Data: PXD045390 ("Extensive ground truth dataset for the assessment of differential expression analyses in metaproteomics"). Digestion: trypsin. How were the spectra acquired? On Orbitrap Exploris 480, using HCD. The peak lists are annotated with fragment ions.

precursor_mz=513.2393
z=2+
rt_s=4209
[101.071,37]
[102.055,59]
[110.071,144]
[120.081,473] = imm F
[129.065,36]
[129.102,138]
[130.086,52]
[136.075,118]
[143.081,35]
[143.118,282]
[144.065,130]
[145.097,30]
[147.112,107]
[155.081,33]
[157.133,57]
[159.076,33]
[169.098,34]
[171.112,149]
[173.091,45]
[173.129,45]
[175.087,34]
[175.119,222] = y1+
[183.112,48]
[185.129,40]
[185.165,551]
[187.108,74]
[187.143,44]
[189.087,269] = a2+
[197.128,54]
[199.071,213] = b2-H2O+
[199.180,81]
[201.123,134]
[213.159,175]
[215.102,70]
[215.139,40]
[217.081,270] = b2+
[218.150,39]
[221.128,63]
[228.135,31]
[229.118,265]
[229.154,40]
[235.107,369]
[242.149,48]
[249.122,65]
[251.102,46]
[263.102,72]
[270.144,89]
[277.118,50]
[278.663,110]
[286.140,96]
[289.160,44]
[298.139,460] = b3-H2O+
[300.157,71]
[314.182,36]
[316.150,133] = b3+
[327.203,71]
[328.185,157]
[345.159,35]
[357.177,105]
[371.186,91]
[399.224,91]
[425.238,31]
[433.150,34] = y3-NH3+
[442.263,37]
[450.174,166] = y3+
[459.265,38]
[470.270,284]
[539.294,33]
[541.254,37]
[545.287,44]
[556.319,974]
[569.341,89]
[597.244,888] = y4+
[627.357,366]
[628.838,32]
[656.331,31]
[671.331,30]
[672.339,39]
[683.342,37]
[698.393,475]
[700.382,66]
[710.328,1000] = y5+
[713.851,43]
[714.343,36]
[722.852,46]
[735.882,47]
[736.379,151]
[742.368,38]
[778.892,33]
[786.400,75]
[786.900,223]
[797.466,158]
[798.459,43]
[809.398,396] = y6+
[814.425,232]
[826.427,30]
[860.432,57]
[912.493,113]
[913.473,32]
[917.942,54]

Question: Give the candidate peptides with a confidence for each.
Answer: DTVIFC[+57.0215]DR [confident]

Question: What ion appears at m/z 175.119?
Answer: Peak at m/z 175.119, assigned y1+: the last residue (R), charge 1+.

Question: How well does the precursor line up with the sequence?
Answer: The expected m/z is 513.2397, making the error -0.7 ppm.

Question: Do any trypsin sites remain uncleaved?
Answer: Missed cleavages: none.

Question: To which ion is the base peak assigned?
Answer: m/z 710.328, ion y5+, the last 5 residues (IFCDR), charge 1+.